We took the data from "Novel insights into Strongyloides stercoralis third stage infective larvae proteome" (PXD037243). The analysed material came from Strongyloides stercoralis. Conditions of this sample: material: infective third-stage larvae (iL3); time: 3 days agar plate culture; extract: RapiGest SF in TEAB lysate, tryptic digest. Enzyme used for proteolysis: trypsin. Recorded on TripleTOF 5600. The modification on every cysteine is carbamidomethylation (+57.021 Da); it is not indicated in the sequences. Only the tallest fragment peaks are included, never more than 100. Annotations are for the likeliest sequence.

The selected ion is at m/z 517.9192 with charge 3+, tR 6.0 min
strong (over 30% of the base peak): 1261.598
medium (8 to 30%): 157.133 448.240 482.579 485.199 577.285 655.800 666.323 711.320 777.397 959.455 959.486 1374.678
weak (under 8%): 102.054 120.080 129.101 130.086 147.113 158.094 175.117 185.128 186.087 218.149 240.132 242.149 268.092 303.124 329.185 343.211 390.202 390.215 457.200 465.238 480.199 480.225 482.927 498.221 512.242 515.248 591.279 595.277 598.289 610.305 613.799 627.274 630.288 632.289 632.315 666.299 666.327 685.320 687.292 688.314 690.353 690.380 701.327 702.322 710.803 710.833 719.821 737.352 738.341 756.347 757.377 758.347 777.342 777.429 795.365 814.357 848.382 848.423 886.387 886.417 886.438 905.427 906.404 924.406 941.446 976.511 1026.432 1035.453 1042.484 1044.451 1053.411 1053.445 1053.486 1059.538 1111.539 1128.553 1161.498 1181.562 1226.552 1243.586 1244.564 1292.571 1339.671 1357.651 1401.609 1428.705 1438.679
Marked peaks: 666.323 y5, 655.800 y10²⁺, 711.320 y11-NH3²⁺, 1053.445 y8, 795.365 y6, 719.821 y11²⁺, 924.406 y7, 710.833 y11-H2O²⁺, 390.215 y3, 886.417 b7, 120.080 F immonium, 242.149 b2, 1292.571 y10-H2O, 906.404 y7-H2O, 591.279 y9²⁺, 512.242 p-NH3³⁺, 777.342 y6-H2O, 757.377 b6, 1181.562 y9, 1035.453 y8-H2O, 175.117 y1, 102.054 E immonium, 515.248 internal QEKE, 158.094 y1-NH3
Best candidate: IQEKEEEFENTR [0.50]; alternatively LQEKEEEFENTR [0.50]
Measured neutral mass: 1550.736 Da